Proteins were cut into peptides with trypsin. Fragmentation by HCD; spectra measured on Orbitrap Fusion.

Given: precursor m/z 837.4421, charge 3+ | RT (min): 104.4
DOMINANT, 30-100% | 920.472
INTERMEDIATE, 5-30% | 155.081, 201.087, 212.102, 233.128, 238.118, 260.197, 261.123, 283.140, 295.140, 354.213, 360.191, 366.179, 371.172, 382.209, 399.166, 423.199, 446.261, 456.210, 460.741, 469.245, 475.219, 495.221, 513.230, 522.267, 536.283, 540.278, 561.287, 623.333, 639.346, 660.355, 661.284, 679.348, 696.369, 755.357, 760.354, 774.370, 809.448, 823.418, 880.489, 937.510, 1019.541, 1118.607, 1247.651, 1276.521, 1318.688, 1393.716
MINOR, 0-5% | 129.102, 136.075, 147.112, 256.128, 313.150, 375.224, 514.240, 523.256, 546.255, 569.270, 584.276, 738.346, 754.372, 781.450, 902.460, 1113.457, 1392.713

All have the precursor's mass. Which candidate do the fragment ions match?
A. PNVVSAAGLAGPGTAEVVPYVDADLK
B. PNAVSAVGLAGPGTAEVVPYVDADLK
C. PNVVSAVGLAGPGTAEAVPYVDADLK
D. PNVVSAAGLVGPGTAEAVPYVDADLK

Best fit: B

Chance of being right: 99%
Peak identities:
147.112  y1
260.197  y2
375.224  y3
446.261  y4
561.287  y5
660.355  y6
823.418  y7
920.472  y8
460.741  y8^2+
1019.541  y9
1118.607  y10
1247.651  y11
1318.688  y12
212.102  b2
283.140  b3
382.209  b4
469.245  b5
540.278  b6
639.346  b7
696.369  b8
809.448  b9
880.489  b10
937.510  b11
1392.713  b16
129.102  y1-H2O
902.460  y8-H2O
522.267  b6-H2O
523.256  b6-NH3
679.348  b8-NH3
354.213  a4
155.081  int GP
201.087  int AE
233.128  int PY-CO
238.118  int PGT-H2O
256.128  int PGT
261.123  int PY
313.150  int GPGT
360.191  int VPY
456.210  int PGTAE
475.219  int PYVD
546.255  int PYVDA
661.284  int PYVDAD
136.075  imm Y
1393.716  b16 13C